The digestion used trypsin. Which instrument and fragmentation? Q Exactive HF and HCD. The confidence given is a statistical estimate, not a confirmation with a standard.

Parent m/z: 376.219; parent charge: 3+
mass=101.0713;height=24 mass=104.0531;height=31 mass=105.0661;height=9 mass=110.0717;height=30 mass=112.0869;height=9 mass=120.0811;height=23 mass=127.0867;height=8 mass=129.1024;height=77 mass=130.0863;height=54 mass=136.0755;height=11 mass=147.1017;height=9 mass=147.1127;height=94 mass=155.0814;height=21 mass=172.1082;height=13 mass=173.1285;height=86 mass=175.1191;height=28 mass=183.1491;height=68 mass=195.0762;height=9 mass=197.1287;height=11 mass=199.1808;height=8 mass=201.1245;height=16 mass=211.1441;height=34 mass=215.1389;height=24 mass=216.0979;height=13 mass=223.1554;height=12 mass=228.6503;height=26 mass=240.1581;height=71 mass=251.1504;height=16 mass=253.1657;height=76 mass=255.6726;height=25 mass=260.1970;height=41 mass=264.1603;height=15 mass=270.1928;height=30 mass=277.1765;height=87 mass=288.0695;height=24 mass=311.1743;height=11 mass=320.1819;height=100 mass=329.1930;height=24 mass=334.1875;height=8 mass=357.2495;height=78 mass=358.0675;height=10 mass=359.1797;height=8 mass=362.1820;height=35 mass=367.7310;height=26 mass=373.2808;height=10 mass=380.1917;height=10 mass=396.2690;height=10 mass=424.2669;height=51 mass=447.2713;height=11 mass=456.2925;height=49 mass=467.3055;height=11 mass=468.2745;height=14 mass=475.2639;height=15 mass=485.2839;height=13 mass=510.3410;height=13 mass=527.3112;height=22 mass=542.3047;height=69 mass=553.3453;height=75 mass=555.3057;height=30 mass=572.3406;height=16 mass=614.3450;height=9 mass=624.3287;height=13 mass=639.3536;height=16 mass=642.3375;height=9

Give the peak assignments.
101.07 Imm-Q, 104.05 Imm-M, 112.09 Imm-R-NH3, 127.09 b2-NH3++, 129.10 y1-H2O+, 130.09 y1-NH3+, 147.11 y1+, 175.12 b3-H2O++, 253.17 b2-NH3+, 260.20 y2+, 270.19 b2+, 357.25 y3+, 396.27 a4+, 424.27 b4+, 527.31 a5+, 555.31 b5+, 572.34 y5+, 614.35 a6+, 624.33 b6-H2O+, 642.34 b6+

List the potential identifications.
  LRPGMSQPLK [0.99]

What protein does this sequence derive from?
Cilia- and flagella-associated protein 65 (CFAP65, A8JFU2), residues 94 to 103; the same sequence is also encoded elsewhere (other genes: 1).

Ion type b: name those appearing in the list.
b2, b4, b5 and b6.